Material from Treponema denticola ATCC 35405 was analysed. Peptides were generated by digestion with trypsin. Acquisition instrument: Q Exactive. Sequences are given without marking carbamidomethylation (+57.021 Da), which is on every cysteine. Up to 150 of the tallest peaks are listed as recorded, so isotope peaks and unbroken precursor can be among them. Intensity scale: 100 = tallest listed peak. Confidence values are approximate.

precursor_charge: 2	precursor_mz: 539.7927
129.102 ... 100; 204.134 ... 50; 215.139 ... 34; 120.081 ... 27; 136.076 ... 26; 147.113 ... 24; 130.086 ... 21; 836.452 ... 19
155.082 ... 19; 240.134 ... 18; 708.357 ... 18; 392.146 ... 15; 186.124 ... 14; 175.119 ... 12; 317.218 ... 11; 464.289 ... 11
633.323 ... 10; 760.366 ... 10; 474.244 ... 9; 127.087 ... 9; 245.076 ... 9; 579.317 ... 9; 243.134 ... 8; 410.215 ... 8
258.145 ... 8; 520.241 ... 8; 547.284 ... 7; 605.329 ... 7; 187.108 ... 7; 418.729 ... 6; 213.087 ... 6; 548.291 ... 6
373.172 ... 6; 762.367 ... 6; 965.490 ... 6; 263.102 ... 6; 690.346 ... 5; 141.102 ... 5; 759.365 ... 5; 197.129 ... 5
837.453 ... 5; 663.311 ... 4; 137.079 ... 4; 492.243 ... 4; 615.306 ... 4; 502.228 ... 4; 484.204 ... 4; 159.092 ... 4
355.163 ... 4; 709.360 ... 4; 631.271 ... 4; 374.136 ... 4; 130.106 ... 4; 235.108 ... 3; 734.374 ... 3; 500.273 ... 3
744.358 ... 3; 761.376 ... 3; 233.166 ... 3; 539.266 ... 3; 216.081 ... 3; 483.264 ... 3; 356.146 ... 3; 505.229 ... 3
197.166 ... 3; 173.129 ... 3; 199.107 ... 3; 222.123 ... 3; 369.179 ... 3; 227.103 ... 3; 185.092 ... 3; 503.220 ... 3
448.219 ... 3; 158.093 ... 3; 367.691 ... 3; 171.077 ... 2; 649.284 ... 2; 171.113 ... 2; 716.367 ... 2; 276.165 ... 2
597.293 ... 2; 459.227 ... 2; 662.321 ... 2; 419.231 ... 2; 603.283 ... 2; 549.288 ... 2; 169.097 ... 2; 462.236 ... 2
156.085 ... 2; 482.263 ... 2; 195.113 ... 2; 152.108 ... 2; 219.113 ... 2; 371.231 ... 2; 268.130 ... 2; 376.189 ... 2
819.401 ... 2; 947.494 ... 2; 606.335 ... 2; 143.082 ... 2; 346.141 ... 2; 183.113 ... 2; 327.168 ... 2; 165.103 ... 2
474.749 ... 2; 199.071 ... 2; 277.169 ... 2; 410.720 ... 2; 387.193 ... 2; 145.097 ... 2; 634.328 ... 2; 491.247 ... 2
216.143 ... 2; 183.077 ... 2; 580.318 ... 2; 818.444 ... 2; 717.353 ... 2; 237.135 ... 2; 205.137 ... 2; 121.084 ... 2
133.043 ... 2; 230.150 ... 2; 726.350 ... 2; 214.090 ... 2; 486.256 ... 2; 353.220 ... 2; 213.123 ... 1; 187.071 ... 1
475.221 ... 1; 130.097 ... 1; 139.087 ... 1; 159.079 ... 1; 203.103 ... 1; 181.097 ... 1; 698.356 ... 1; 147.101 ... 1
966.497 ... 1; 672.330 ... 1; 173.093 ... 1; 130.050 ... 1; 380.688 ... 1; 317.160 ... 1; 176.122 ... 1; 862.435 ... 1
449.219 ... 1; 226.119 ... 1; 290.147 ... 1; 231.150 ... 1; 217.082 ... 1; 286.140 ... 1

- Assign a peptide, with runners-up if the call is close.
  LEKEDFIGK - 0.99

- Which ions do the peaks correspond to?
  129.10: y1-H2O+, 204.13: y2+, 215.14: a2+, 120.08: imm(F), 147.11: y1+, 130.09: y1-NH3+, 836.45: y7+, 240.13: EK-H2O internal, 708.36: y6+, 392.15: EDF internal, 186.12: y2-H2O+, 317.22: y3+, 464.29: y4+, 474.24: y8-H2O++, 245.08: ED internal, 579.32: y5+, 243.13: b2+, 410.22: y7-NH3++, 258.15: EK internal, 520.24: KEDF internal, 187.11: y2-NH3+, 418.73: y7++, 373.17: b6-NH3++, 762.37: b6+, 965.49: y8+, 263.10: DF internal, 690.35: y6-H2O+, 837.45: y7+ isotope, 709.36: y6+ isotope, 374.14: EDF-H2O internal, 235.11: DF-CO internal, 734.37: a6+, 500.27: b4+, 744.36: b6-H2O+, 505.23: EDFI internal, 171.11: IG internal, 597.29: b5-H2O+, 419.23: y7++ isotope, 482.26: b4-H2O+, 371.23: b3+, 376.19: DFI internal, 474.75: y8-H2O++ isotope, 410.72: y7-NH3++ isotope, 216.14: a2+ isotope, 580.32: y5+ isotope, 818.44: y7-H2O+, 205.14: y2+ isotope, 121.08: imm(F) isotope, 230.15: EK-CO internal, 353.22: b3-H2O+, 966.50: y8+ isotope, 217.08: ED-CO internal

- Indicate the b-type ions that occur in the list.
  b2, b3, b4 and b6.

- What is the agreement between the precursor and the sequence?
  Error in ppm: +0.2 (calculated m/z 539.7926).